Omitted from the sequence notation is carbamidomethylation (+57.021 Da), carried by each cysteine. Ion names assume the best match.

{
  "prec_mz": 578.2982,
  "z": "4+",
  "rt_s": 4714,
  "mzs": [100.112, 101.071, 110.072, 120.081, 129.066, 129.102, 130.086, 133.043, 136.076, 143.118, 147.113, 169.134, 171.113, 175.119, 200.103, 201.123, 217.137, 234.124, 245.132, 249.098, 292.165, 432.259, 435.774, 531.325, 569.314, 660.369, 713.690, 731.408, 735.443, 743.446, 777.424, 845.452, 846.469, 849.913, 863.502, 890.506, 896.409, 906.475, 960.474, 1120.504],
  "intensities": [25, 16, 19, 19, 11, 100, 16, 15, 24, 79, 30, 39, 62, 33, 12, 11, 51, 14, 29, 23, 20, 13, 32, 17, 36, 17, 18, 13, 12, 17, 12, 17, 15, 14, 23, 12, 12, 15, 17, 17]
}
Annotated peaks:
175.12 → y1 +R
432.26 → y3 +KE
531.33 → y4 +V
660.37 → y5 +E
731.41 → y6 +A
845.45 → y7 +N
960.47 → y8 +D
1120.50 → y9 +C
849.91 → y14^2
713.69 → y19^3
171.11 → b2 +VA
143.12 → a2
200.10 → int AAG
101.07 → imm(Q)
110.07 → imm(H)
133.04 → imm(C(cam))
Suggested sequence: VAAGAQIHQSLLCDNAEVKER via the M+1 peak
Confidence in the match: 0.90
PTMs: only the fixed ones
Chemical formula: C96H161N31O33S
Explained intensity: 39%
Neutral mass: 2309.164 Da (M+1 peak)
Order not shown by the fragments: V1-A2, A3-I7, H8-L12, K19-E20

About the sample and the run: Organism(s): Homo sapiens. Experimental condition: strain: primary erythroid progenitor (CFU-E) cells; material: whole cell lysate; clinical group: healthy donor; treatment: unstimulated, growth factor deprived; method: label-free LC-MS/MS, Q Exactive. The proteins were cleaved with trypsin. Fragmentation: HCD.